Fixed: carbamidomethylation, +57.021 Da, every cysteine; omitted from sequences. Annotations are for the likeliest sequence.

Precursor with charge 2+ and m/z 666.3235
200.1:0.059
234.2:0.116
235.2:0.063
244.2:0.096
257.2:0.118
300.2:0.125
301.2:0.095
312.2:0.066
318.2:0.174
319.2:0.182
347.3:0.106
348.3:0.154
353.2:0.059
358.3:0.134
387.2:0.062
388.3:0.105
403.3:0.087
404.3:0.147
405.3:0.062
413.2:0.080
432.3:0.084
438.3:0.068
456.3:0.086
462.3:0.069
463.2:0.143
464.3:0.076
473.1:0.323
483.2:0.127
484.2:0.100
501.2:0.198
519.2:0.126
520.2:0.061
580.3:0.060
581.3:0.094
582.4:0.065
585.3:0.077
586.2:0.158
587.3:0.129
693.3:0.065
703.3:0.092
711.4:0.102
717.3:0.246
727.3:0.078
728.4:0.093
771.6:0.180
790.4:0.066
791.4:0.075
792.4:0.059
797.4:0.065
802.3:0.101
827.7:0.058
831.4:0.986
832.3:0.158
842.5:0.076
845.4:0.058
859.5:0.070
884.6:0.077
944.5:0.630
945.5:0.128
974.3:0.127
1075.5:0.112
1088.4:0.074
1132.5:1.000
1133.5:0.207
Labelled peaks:
* 244.2 = y2
* 358.3 = y3
* 473.1 = y4
* 717.3 = y6
* 831.4 = y7
* 944.5 = y8
* 1075.5 = y9
* 1132.5 = y10
* 200.1 = b2
* 257.2 = b3
* 388.3 = b4
* 501.2 = b5
* 728.4 = b7
* 859.5 = b8
* 974.3 = b9
* 1088.4 = b10
* 456.3 = y4-NH3
* 586.2 = y5-H2O
* 483.2 = b5-H2O
* 711.4 = b7-NH3
* 842.5 = b8-NH3
* 832.3 = y7+i
* 945.5 = y8+i
* 1133.5 = y10+i
Proposed peptide: AQGMINLMDNPK
Assignment confidence: 99%
PTMs: none | Molecular formula: C55H94N16O18S2 | Theoretical neutral mass: 1330.6373 Da | Precursor mass error: -3.7 ppm | Share of listed intensity explained: 59% | Backbone bonds with an ion: 9 of 11 | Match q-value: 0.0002

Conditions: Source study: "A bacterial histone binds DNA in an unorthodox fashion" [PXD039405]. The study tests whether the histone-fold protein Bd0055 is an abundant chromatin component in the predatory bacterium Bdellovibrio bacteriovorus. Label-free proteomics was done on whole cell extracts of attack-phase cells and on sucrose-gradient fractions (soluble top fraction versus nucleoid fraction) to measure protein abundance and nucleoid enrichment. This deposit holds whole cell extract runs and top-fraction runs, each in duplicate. Whole cell extracts or sucrose-gradient fractions digested with LysC/trypsin (iST PreOmics kit); nano-LC C18 with DMSO/formic acid gradients; data-dependent positive mode on Q Exactive (HCD) or LTQ Orbitrap Velos (CID); MaxQuant label-free quantification. Proteins were digested with trypsin. Fragmented using CID. Fragments were measured at unit resolution, so match them within 0.5 m/z.